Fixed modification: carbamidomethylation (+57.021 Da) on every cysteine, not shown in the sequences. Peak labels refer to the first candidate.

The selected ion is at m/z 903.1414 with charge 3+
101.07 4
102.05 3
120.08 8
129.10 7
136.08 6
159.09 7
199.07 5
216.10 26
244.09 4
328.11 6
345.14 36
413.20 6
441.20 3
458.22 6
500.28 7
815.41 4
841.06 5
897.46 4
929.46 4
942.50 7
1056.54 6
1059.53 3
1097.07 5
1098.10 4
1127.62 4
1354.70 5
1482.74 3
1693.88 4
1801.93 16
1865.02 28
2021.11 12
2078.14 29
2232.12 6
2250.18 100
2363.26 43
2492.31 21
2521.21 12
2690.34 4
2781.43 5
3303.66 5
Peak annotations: -
Best candidate: unidentified

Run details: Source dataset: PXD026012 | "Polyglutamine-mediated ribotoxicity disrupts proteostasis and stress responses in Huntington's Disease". The study covers Homo sapiens and Mus musculus. Enzyme: trypsin. Fragment m/z values are singly charged equivalents where a charge could be assigned, and as recorded otherwise.